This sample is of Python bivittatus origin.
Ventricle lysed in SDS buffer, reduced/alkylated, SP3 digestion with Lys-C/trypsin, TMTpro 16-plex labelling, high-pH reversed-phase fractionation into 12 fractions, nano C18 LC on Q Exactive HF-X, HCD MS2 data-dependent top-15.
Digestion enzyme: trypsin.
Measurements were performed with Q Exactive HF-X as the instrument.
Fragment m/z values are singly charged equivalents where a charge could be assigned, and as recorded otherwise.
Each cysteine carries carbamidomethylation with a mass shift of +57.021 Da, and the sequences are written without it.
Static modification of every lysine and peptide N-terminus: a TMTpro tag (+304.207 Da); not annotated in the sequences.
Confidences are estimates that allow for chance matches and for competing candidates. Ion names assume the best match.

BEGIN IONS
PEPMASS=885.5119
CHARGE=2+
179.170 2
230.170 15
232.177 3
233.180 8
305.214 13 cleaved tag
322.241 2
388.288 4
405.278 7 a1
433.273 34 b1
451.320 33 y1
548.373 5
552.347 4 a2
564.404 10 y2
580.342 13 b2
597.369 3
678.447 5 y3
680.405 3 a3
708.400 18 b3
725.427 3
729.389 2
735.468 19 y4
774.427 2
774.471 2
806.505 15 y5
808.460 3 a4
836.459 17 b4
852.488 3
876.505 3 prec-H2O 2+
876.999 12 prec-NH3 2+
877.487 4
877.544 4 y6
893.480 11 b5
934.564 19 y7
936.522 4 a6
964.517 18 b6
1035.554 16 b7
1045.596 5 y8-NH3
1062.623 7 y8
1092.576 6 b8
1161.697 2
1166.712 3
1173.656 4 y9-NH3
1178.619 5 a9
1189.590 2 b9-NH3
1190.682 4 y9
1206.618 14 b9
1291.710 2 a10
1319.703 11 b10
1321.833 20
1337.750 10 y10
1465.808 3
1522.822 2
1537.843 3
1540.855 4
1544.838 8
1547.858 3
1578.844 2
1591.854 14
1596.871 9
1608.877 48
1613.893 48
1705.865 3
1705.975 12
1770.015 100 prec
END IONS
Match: QFQQGAAGNIK
Confidence: 0.99
Competing matches: none
PTMs: only the fixed ones; Molecular formula: C66[13C]14H130N18[15N]4O22; Calculated monoisotopic mass: 1769.0081 Da; Precursor error: +0.6 ppm; Explained intensity: 65%; Observed mass: 1769.009 Da; Residues whose order the peaks leave open: none